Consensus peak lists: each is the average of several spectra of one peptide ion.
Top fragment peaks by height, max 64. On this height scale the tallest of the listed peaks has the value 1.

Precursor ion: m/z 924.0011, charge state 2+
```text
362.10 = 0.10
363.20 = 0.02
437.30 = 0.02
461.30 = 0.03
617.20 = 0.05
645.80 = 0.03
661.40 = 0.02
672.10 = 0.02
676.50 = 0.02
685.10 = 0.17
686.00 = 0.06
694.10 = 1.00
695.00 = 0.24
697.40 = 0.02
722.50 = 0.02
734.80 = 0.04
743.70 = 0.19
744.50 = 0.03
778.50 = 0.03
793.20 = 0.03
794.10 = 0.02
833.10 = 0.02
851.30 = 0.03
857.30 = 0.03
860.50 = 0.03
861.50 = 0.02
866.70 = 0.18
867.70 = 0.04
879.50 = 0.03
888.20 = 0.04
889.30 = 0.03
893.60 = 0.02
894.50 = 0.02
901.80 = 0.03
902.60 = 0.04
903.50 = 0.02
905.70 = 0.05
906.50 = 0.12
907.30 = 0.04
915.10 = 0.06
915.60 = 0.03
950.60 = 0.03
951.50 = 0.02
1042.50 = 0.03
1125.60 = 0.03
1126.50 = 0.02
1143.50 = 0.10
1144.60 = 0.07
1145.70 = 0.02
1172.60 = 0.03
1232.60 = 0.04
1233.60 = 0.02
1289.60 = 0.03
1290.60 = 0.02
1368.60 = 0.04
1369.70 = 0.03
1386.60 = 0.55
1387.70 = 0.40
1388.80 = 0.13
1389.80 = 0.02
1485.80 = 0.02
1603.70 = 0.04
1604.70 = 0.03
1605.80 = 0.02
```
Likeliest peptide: DFVVPGPGKVEITYTPK
Confidence: almost certain
Other candidates: none in contention
Modifications: none
Monoisotopic mass: 1845.9877 Da
Explained intensity: 65%
Backbone bonds with an ion: 9 of 16
Fragment ions:
| m/z | ion |
|---|---|
| 362.10 | b3+ |
| 363.20 | b3+ iso1 |
| 461.30 | b4+ |
| 685.10 | y13-H2O++ |
| 694.10 | y13++ or b7-H2O+ |
| 722.50 | y6+ |
| 743.70 | y14++ |
| 851.30 | y7+ |
| 866.70 | y16++ |
| 879.50 | b9-H2O+ |
| 915.10 | prec-H2O++ |
| 950.60 | y8+ |
| 951.50 | y8+ iso1 |
| 1125.60 | b11+ |
| 1126.50 | b11+ iso1 |
| 1232.60 | y11+ |
| 1233.60 | y11+ iso1 |
| 1289.60 | y12+ |
| 1290.60 | y12+ iso1 |
| 1368.60 | y13-H2O+ |
| 1386.60 | y13+ |
| 1387.70 | y13+ iso1 |
| 1603.70 | b15+ |
| 1604.70 | b15+ iso1 |

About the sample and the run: This one is from Rattus norvegicus. Fragmentation | CID. Fragment masses are of low resolution, good to about 0.5 m/z.